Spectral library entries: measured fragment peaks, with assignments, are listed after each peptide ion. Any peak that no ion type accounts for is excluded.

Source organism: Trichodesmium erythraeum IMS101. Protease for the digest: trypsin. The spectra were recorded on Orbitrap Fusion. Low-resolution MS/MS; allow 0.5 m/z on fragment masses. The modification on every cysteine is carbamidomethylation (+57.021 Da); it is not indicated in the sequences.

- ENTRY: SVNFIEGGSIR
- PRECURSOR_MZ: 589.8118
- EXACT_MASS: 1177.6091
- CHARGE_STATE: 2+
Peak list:
159.06:56[a2] 175.06:24[y1]
187.03:24[b2] 301.14:34[b3]
415.16:11[y4-NH3] 432.17:11[y4]
448.09:15[b4] 489.15:47[y5]
490.23:11[y5+i] 601.25:21[y6-NH3]
618.22:97[y6] 619.23:32[y6+i]
731.31:100[y7] 732.32:31[y7+i]
878.38:86[y8] 879.36:41[y8+i]
975.36:11[y9-NH3] 992.44:43[y9]
993.43:30[y9+i]
Confidence: secure

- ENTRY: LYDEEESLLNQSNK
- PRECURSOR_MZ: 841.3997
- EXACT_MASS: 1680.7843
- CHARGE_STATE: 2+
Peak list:
136.03:78[imm. Y] 249.10:35[a2]
261.07:37[y2] 348.08:47[y3]
392.20:30[b3] 458.13:25[y4-H2O]
459.11:38[y4-NH3] 476.18:42[y4]
590.19:79[y5] 703.25:100[y6]
704.17:30[y6+i] 761.19:35[b6-H2O]
816.33:45[y7] 903.40:61[y8]
1161.46:24[y10]
Confidence: secure

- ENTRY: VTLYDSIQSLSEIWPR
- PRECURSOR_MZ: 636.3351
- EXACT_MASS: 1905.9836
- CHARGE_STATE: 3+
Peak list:
156.91:19[y1-H2O] 158.99:17[imm. W]
173.06:37[a2] 175.01:36[y1]
183.07:39[b2-H2O] 201.05:27[b2]
272.08:35[y2] 296.17:18[b3-H2O]
340.13:32[b6²⁺] 458.16:42[y3]
494.14:20[y8²⁺] 553.19:15[y4-H2O]
571.20:44[y4] 661.17:17[b6-H2O]
700.22:22[y5] 787.27:100[y6]
987.40:25[y8] 1115.49:17[y9]
Confidence: secure

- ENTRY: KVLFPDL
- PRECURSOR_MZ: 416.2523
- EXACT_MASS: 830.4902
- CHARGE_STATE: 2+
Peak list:
132.00:76[y1] 200.15:27[a2]
210.11:21[b2-H2O] 228.06:12[b2]
247.01:25[y2] 313.14:16[a3]
323.13:46[b3-H2O] 326.09:12[y3-H2O]
341.15:47[b3] 344.07:69[y3]
470.24:22[b4-H2O] 488.26:100[b4]
489.16:39[b4+i]
Confidence: secure